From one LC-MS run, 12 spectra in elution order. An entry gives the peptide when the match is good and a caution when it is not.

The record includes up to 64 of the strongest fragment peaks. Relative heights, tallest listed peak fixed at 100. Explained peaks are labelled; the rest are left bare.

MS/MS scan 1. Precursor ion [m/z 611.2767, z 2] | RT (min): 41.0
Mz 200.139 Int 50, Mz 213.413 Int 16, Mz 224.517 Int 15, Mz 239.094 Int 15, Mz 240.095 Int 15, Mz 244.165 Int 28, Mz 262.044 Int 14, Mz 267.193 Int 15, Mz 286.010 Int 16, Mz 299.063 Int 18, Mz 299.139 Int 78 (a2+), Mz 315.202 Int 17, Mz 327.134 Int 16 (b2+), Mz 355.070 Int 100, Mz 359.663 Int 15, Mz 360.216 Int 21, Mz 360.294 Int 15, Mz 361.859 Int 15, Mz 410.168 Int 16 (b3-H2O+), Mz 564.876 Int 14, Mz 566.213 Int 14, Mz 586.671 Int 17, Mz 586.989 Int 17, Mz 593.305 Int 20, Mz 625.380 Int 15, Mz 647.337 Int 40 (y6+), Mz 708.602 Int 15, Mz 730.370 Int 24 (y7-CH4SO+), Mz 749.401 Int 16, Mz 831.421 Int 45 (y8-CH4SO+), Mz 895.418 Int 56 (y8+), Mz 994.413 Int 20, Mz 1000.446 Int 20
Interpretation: YYTM[+15.9949]GDQTVK (60%)

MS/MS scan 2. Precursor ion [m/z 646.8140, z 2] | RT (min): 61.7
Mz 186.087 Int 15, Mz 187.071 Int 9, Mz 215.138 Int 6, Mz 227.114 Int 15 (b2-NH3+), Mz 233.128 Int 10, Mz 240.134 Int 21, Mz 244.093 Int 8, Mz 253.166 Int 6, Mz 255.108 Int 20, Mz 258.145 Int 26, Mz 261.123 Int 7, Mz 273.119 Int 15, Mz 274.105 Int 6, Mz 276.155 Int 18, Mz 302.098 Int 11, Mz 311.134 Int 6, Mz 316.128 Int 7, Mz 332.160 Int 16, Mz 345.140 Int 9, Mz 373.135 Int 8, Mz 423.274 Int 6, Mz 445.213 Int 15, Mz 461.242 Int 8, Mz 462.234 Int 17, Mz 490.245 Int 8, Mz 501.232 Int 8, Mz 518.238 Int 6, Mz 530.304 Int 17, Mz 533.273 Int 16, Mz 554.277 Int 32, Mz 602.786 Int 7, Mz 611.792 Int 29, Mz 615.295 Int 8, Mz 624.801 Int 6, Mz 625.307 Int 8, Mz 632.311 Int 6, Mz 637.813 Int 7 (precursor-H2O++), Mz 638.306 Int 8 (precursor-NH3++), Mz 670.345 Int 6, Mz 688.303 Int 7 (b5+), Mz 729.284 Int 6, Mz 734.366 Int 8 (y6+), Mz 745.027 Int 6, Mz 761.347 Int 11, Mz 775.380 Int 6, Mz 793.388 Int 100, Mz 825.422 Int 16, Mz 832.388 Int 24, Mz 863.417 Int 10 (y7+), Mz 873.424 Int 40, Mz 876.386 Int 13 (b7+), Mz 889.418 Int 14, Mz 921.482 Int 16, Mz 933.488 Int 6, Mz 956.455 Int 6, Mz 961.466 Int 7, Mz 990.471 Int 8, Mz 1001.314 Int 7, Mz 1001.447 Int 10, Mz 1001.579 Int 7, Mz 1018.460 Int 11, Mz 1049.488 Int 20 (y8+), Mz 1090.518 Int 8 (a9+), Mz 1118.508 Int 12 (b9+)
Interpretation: SRWEESTIER (90%)
Precursor error: -1.7 ppm

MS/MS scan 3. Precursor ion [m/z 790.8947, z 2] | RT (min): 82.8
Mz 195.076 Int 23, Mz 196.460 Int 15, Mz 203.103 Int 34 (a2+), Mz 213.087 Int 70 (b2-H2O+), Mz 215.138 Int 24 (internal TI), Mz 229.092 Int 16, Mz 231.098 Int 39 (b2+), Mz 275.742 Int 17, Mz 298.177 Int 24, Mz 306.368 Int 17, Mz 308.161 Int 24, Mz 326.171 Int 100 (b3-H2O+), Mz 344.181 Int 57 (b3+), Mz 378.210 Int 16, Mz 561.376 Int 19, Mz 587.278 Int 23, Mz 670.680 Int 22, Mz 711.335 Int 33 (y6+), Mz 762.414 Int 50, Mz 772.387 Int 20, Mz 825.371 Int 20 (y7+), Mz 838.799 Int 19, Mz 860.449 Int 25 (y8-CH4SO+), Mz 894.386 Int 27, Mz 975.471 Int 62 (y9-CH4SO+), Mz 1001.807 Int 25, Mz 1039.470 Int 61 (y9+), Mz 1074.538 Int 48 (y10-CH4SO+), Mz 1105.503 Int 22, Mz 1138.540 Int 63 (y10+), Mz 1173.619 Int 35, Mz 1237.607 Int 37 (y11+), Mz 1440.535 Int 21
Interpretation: ETIVVDVNTM[+15.9949]QTSK (90%)
Precursor error: -0.9 ppm

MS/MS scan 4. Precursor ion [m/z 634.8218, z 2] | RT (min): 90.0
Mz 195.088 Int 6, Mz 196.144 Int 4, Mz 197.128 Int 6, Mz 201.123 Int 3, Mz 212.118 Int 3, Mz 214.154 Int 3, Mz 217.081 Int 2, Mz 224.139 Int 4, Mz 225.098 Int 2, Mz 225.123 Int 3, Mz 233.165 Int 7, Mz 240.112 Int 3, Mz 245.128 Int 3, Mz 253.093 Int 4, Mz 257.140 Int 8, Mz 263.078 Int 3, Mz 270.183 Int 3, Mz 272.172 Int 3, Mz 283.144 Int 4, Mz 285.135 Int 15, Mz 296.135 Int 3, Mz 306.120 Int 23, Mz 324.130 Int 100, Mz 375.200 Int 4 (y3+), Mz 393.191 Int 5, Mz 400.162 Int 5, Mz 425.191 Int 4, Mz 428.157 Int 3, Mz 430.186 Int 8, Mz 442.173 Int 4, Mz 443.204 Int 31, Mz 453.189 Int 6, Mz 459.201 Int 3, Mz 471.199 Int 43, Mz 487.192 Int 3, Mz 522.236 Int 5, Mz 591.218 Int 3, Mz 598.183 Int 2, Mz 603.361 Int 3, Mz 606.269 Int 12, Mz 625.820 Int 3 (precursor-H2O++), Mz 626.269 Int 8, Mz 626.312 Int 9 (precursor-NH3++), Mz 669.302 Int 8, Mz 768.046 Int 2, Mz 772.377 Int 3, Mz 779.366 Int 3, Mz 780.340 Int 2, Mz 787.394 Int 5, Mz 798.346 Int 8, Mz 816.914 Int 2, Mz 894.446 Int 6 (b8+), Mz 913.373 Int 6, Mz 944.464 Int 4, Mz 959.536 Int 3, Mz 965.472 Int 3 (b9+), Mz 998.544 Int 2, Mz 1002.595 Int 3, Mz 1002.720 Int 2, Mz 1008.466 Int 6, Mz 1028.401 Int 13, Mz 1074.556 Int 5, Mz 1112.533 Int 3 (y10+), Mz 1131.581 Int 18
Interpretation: RFTGVAFDAER (90%)
Precursor error: -1.5 ppm
Probably mixed in: QLDDEFESMR (2+), giving 393.191 -> y3+; 522.236 -> y4+; 669.302 -> y5+; 798.346 -> y6+; 913.373 -> y7+; 1028.401 -> y8+

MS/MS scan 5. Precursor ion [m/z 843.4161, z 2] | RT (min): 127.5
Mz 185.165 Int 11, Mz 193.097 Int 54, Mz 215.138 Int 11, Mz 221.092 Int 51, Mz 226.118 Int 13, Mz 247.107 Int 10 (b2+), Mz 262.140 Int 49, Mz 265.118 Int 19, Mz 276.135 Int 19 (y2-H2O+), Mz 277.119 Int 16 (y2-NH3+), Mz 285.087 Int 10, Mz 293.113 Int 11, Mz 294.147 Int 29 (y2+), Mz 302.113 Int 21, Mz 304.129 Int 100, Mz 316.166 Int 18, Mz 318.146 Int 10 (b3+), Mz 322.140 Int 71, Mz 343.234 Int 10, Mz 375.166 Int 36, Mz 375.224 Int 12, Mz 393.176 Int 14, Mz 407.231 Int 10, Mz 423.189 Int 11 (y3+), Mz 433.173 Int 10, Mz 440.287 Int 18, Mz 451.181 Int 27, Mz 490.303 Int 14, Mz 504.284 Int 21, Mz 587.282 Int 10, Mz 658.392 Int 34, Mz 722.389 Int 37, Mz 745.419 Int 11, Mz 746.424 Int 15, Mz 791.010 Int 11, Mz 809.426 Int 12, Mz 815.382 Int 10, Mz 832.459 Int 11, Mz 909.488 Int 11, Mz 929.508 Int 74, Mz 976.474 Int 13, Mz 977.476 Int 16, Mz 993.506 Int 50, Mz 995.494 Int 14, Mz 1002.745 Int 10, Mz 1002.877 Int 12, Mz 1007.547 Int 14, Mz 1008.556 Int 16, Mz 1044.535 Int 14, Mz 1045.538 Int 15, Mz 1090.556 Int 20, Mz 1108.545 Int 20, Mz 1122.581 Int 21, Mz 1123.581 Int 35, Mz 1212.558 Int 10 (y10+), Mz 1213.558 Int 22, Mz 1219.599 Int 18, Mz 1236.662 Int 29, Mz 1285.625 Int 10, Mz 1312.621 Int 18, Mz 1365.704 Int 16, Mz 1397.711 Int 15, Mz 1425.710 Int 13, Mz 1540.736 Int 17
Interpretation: VM[+15.9949]ARVNGSVWFEM[+15.9949]K (90%)
Precursor error: +6.6 ppm
Probably mixed in: GYTAWDPSSPAFLM[+15.9949]K (2+), giving 221.092 -> b2+; 322.140 -> b3+; 393.176 -> b4+; 407.231 -> y3+; 722.389 -> y6+; 993.506 -> y9+

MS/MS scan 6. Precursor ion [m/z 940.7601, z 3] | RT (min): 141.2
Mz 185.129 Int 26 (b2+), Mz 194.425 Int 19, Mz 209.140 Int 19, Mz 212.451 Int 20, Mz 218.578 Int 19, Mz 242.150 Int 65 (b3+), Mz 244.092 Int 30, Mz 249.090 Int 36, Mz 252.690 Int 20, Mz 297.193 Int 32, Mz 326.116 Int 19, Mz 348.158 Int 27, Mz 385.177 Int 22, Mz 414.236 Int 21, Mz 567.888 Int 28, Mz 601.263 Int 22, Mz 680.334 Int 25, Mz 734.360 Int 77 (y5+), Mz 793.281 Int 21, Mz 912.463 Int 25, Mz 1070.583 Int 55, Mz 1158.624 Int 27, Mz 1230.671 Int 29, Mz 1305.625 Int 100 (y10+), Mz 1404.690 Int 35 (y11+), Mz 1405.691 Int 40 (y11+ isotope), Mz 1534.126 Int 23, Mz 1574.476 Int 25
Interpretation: IAGMIDESMDTDHVSQEVQPWEFR (60%)

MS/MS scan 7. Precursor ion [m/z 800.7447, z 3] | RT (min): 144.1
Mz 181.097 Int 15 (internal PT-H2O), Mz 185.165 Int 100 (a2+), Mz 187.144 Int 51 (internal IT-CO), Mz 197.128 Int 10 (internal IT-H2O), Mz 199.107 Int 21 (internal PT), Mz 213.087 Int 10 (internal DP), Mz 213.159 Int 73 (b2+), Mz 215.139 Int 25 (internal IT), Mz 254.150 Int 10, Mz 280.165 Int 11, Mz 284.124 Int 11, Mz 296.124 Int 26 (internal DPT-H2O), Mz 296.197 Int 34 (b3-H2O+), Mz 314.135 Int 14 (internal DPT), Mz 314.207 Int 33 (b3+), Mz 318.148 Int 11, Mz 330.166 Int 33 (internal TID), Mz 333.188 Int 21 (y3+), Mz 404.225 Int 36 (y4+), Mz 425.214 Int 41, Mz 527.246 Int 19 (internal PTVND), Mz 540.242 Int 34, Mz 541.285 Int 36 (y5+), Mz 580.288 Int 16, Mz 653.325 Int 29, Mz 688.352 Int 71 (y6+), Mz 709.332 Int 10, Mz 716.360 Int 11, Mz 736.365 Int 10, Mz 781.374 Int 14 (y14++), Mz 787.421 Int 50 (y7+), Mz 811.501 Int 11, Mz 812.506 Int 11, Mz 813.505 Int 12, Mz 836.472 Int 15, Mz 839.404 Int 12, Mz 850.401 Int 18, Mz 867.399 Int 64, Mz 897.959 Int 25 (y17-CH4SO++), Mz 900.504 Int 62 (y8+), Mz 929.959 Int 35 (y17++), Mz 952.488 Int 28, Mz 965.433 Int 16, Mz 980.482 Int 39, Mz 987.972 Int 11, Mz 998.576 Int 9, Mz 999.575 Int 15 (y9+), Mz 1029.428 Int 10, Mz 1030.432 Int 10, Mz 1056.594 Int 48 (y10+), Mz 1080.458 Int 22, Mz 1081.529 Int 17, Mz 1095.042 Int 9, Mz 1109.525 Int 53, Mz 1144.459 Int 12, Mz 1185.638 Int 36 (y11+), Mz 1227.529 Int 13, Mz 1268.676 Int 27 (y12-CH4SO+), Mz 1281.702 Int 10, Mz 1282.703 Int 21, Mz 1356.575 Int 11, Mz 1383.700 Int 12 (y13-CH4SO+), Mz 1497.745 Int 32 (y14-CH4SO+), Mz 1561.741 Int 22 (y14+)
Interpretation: VITIDPTVNDM[+15.9949]EGVLVFHAGTR (99%)
Precursor error: -1.3 ppm
Probably mixed in: RFFEETGLEFDDNM[+15.9949]IDSYR (3+), giving 425.214 -> y3+; 540.242 -> y4+; 580.288 -> b4+; 653.325 -> y5+; 709.332 -> b5+; 867.399 -> b7+; 980.482 -> b8+; 1029.428 -> y8+; 1109.525 -> b9+; 1144.459 -> y9+

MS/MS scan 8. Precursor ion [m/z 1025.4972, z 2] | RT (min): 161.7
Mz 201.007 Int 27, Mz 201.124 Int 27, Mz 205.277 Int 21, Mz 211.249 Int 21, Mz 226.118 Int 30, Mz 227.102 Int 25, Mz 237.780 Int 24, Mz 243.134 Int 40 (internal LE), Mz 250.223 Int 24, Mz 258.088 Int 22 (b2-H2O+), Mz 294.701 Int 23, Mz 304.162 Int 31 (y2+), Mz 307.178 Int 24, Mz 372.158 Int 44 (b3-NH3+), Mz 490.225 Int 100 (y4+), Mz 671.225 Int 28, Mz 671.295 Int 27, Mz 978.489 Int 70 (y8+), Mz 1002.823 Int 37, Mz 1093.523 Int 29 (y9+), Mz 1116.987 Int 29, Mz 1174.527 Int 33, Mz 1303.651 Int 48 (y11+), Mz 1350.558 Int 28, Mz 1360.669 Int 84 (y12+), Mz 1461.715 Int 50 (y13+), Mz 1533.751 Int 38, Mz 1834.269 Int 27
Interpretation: QM[+15.9949]LEATGPIDLFLDGEER (90%)
Precursor error: +3.6 ppm

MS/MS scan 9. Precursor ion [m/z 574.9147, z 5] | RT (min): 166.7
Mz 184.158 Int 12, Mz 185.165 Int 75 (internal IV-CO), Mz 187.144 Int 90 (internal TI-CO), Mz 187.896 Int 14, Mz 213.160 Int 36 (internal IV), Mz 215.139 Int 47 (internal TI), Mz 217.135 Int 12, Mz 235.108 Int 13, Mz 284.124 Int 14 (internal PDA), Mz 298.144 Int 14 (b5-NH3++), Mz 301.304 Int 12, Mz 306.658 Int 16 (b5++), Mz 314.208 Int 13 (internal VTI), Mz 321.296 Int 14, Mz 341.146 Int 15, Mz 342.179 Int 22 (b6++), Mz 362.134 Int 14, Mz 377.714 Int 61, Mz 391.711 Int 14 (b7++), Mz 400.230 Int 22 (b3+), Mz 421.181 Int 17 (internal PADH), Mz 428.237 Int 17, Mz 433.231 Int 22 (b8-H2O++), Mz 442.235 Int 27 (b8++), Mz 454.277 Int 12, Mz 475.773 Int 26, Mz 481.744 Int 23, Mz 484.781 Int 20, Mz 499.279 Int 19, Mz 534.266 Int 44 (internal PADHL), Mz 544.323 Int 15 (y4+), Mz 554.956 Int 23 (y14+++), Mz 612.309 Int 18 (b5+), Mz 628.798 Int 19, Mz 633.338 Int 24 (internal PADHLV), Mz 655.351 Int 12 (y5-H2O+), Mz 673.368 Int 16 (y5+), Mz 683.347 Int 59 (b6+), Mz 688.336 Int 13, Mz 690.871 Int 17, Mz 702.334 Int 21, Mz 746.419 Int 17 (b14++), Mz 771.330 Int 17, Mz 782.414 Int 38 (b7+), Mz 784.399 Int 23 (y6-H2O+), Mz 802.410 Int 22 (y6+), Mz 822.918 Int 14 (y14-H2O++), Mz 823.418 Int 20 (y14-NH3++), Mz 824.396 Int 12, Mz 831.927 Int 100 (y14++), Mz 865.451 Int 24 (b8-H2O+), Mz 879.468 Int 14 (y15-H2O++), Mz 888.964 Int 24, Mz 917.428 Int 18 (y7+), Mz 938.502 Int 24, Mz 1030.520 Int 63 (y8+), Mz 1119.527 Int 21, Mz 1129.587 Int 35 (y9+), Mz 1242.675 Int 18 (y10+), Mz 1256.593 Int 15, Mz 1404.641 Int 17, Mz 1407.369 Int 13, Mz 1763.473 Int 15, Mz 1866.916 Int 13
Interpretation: KRDPDAVTIVLPADHLVLDEEHFLK (99%)
Precursor error: +1.2 ppm

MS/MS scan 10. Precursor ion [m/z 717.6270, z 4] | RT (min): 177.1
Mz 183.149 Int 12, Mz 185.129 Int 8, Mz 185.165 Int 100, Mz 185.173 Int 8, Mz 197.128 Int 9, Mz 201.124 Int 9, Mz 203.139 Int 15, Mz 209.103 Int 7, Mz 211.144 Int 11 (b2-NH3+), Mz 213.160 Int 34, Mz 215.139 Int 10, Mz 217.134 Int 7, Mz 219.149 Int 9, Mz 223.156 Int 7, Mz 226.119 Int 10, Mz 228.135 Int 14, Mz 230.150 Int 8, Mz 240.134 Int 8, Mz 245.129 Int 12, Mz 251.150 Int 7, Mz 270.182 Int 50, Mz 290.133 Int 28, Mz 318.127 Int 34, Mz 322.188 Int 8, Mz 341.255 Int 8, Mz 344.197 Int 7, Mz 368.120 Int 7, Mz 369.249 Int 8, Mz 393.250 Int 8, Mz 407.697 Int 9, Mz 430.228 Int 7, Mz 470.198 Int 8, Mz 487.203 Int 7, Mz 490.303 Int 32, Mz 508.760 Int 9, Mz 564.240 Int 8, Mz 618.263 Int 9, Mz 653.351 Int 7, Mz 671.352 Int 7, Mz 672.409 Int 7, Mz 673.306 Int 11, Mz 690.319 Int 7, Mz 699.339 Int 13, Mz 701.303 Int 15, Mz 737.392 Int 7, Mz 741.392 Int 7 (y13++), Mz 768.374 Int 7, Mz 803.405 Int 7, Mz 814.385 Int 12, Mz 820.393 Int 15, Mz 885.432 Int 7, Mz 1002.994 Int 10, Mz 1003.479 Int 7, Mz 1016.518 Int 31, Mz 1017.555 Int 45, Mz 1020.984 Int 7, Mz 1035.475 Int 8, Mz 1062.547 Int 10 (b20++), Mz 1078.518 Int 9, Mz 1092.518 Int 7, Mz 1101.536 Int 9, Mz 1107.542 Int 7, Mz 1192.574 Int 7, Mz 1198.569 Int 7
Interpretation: VKTDEETGQTLIAGMGELHLEILVDR (60%)
Probably mixed in: VIGVLNM[+15.9949]TDVLHAVEELPVHDDHIAL (4+), giving 203.139 -> y2+; 213.160 -> b2+; 270.182 -> b3+; 369.249 -> b4+; 820.393 -> y7+; 1016.518 -> y9+

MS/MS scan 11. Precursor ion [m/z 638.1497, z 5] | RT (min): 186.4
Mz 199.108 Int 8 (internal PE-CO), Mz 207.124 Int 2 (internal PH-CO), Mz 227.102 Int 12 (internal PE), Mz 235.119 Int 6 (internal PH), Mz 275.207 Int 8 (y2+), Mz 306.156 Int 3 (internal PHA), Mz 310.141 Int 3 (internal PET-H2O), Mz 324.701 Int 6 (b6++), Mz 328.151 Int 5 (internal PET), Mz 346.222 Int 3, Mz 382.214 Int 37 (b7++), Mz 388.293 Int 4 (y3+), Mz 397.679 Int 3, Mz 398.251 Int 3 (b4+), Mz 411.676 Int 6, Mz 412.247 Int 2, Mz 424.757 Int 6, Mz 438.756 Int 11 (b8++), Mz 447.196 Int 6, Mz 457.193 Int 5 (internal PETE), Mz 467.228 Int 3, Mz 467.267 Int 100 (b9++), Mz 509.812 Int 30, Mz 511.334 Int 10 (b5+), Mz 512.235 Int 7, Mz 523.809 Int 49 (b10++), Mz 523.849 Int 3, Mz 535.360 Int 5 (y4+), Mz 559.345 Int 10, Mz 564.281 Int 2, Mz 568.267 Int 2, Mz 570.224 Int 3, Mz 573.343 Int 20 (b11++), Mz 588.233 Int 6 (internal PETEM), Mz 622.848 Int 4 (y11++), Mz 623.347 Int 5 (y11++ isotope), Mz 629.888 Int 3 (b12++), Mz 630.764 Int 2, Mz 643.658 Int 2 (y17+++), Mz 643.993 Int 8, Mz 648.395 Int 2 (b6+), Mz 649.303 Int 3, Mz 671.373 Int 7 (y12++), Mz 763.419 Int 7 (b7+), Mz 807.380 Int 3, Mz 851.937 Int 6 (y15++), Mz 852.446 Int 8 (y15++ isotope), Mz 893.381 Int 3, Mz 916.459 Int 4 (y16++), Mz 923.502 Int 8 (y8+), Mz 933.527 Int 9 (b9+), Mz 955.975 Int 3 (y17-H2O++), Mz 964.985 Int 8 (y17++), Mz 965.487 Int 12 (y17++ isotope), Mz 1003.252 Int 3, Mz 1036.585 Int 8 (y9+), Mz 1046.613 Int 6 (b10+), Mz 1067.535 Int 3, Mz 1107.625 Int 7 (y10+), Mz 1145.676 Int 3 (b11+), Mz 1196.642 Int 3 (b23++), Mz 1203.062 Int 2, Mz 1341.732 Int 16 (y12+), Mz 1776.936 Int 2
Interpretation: RAGLLHDIGLVLPETEMPHALAGMEFLKK (99%)
Precursor error: +0.9 ppm

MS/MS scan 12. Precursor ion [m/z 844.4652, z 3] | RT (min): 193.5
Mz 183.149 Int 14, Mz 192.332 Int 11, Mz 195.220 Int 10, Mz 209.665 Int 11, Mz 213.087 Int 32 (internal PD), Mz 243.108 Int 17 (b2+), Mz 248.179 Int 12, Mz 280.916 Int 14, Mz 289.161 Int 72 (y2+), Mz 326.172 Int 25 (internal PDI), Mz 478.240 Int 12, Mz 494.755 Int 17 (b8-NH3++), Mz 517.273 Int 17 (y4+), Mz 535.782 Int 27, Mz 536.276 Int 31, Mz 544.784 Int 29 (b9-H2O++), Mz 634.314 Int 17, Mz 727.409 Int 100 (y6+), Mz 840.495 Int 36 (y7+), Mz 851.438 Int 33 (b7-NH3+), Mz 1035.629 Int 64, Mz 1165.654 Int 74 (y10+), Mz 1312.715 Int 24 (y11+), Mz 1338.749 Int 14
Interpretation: QNVLHYLHTIFPDILPILDNR (90%)
Precursor error: +1.6 ppm

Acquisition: The sample was obtained from Chlorobaculum tepidum TLS. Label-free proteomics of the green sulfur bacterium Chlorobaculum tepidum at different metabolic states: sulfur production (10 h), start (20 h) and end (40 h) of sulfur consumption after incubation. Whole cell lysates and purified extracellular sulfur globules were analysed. Lysis in S-TRAP buffer, TCEP/IAA, S-TRAP digestion, C18 desalting; nanoLC (C18, 45 min gradient for globules, 180 min for cells) on Orbitrap Fusion Lumos, DDA, HCD. Conditions of this sample: material: whole cell lysate; time: 20 hours post incubation. The enzyme used for digestion was trypsin. Fragmentation method: HCD.